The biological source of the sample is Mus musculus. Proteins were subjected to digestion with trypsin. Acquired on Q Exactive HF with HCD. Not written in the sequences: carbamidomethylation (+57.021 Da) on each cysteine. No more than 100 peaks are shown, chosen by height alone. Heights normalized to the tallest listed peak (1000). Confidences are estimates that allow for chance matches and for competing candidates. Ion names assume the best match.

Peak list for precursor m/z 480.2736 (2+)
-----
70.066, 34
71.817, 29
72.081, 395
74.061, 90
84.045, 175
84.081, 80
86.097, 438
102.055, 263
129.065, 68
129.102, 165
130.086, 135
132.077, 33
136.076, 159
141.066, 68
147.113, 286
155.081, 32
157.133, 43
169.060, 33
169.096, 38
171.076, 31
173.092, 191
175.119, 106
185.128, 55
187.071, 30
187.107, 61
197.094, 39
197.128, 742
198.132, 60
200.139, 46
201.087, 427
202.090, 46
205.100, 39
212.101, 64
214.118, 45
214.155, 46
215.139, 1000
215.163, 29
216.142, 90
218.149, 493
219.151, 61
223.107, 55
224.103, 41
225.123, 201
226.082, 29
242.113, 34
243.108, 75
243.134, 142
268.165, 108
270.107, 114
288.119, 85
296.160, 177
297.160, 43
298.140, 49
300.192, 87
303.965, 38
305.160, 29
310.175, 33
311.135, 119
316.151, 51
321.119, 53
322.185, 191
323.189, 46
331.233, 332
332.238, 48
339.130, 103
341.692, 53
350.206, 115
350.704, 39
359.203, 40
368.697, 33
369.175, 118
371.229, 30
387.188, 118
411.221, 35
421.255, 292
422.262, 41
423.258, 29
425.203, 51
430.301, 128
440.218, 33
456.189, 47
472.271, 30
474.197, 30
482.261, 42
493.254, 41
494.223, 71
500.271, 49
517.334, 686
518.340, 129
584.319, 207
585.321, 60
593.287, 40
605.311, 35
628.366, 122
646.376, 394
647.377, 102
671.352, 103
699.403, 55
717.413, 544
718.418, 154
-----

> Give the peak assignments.
147.11  y1 +K
218.15  y2 +A
331.23  y3 +I
430.30  y4 +V
517.33  y5 +S
646.38  y6 +E
717.41  y7 +A
243.13  b2 +EL
129.10  y1-H2O
130.09  y1-NH3
200.14  y2-H2O
628.37  y6-H2O
699.40  y7-H2O
350.21  y7-H2O²⁺
225.12  b2-H2O
296.16  b3-H2O
425.20  b4-H2O
102.06  a1
215.14  a2
157.13  internal LA-CO
169.10  internal SV-H2O
173.09  internal AE-CO
185.13  internal LA
187.11  internal SV
201.09  internal AE
298.14  internal ESV-H2O
300.19  internal SVI
316.15  internal ESV
371.23  internal SVIA
387.19  internal AESV
72.08  V immonium
84.05  E-H2O immonium
84.08  K-NH3 immonium
86.10  L/I immonium
202.09  internal AE isotope
216.14  a2 isotope
219.15  y2 isotope
297.16  b3-H2O isotope
332.24  y3 isotope
350.70  y7-H2O²⁺ isotope
518.34  y5 isotope
647.38  y6 isotope
718.42  y7 isotope

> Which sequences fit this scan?
ELAESVIAK
P(correct): 99%
Also possible: -
Likely also present: EGTSYVFR/2 at m/z 479.73, with y1 175.12, b2 187.07, b3 288.12, y2 322.19, y3 421.26, y4 584.32, y5 671.35